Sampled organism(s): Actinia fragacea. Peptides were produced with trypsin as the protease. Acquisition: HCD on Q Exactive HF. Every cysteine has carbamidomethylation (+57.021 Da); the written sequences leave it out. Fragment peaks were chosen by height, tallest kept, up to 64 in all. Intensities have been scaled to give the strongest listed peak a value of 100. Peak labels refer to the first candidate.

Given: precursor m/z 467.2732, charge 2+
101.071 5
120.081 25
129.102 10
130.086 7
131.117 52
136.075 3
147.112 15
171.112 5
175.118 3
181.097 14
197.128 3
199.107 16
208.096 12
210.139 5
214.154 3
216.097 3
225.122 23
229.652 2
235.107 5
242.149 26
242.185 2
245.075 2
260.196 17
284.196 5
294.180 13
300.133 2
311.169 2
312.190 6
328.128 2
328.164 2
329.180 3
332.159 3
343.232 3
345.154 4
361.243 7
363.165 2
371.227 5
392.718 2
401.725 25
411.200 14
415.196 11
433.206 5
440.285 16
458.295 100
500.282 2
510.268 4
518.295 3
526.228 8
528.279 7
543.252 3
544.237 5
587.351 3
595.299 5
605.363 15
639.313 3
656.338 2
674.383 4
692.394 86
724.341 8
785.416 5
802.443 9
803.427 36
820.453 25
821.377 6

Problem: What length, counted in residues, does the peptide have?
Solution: 8 amino acid residues.

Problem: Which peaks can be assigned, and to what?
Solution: 101.07: immonium Q | 120.08: immonium F | 129.10: y1-H2O | 130.09: y1-NH3 | 147.11: y1 | 171.11: internal PT-CO | 181.10: internal PT-H2O | 199.11: internal PT | 214.15: a2 | 216.10: internal QS | 225.12: b2-NH3 | 229.65: y4^2+ | 235.11: internal SF | 242.15: b2 | 242.19: y2-H2O | 260.20: y2 | 294.18: y5-H2O^2+ | 311.17: b3-H2O | 312.19: internal PTI | 329.18: b3 | 332.16: internal SFP | 343.23: y3-H2O | 345.15: internal QSF-H2O | 361.24: y3 | 363.17: internal QSF | 401.73: y7-H2O^2+ | 433.21: internal SFPT | 440.29: y4-H2O | 458.30: y4 | 587.35: y5-H2O | 605.36: y5 | 656.34: b6-H2O | 674.38: y6-H2O | 692.39: y6 | 802.44: y7-H2O | 803.43: y7-NH3 | 820.45: y7

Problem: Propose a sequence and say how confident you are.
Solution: IQSFPTIK
Confidence: very high